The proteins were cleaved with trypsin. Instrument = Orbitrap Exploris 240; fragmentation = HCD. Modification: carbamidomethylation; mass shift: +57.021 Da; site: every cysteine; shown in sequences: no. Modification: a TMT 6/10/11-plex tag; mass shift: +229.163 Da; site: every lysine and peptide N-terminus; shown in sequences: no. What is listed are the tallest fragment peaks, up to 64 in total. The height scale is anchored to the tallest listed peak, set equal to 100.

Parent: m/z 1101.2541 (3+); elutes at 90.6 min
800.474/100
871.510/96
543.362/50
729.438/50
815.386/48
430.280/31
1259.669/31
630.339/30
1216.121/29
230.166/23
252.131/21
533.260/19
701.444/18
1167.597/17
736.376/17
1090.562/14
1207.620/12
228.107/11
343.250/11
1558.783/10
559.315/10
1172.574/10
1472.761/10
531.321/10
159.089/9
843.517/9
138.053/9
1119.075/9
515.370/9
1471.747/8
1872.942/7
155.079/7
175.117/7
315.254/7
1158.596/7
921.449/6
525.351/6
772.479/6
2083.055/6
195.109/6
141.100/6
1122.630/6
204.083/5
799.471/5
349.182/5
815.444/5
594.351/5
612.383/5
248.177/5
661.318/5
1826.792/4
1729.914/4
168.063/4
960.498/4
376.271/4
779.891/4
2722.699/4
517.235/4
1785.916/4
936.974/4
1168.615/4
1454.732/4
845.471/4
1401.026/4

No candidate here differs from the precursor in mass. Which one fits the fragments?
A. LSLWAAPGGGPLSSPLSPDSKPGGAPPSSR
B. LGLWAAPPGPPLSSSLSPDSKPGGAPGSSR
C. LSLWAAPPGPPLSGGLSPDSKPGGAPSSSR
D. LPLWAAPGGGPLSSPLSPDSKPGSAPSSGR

Option C. b and y ion matches: 10 for A, 4 for B, 25 for C and 11 for D.

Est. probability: 99%
Peaks accounted for: 155.079 = int(PG), 159.089 = immonium W, 175.117 = y1, 195.109 = int(PP), 230.166 = tag ion, 252.131 = int(PPG), 315.254 = a1, 343.250 = b1, 349.182 = y3, 430.280 = b2, 515.370 = a3, 525.351 = b3-H2O, 533.260 = y5, 543.362 = b3, 559.315 = int(PPGPPL), 630.339 = y11^2+, 661.318 = y7, 701.444 = a4, 729.438 = b4, 736.376 = y13^2+, 772.479 = a5, 779.891 = y14^2+, 800.474 = b5, 815.386 = y9, 843.517 = a6, 871.510 = b6, 936.974 = y18^2+, 1090.562 = y21^2+, 1119.075 = y22^2+, 1122.630 = b9, 1158.596 = y23-H2O^2+, 1167.597 = y23^2+, 1207.620 = y24-NH3^2+, 1216.121 = y24^2+, 1259.669 = y11, 1454.732 = y13-NH3, 1471.747 = y13, 1472.761 = y13 iso1, 1558.783 = y14, 1785.916 = y17, 1872.942 = y18, 2083.055 = y20